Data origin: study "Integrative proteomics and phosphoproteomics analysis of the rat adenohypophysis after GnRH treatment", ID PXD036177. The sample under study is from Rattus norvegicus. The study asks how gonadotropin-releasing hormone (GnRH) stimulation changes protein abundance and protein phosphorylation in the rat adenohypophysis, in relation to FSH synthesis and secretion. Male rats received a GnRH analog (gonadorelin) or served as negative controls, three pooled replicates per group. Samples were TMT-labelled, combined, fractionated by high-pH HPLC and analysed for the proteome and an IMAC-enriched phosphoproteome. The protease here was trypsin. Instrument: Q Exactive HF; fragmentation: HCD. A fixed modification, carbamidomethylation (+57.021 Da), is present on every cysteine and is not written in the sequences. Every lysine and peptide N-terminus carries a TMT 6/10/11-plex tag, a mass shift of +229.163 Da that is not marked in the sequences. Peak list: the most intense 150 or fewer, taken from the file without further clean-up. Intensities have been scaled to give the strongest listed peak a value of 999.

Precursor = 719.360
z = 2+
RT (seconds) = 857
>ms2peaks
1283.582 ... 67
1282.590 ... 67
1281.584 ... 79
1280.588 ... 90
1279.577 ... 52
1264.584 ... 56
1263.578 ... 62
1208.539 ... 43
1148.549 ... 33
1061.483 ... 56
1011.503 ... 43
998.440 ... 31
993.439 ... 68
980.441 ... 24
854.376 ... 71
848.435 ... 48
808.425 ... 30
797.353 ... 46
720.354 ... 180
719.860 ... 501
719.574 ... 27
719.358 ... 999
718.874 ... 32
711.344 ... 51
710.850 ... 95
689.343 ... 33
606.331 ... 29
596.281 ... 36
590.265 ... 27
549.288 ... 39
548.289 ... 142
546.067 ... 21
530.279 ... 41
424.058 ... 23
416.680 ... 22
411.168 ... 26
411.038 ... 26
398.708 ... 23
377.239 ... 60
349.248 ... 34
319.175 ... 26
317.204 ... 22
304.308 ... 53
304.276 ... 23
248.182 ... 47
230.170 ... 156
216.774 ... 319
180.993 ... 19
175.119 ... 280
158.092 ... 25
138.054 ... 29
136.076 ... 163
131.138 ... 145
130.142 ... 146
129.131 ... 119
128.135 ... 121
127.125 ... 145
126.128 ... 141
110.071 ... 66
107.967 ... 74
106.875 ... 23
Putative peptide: FTQQNYHDR (strong, 95%)
Bond coverage: 6 of 8 | Measured neutral mass: 1436.705 Da | Order taken from the database: T2-Q3, Q4-N5
Marked peaks: imm(H) (110.071) | reporter ion (126.128) | reporter ion (127.125) | reporter ion (128.135) | reporter ion (129.131) | reporter ion (130.142) | reporter ion (131.138) | imm(Y) (136.076) | y1-NH3 (158.092) | y1 (175.119) | cleaved tag (230.170) | a1 (349.248) | b1 (377.239) | y6++ (416.680) | y4 (590.265) | b3 (606.331) | precursor-NH3++ (710.850) | b5 (848.435) | b6 (1011.503) | y8 (1061.483) | b7 (1148.549) | b8 (1263.578) | b8 13C (1264.584)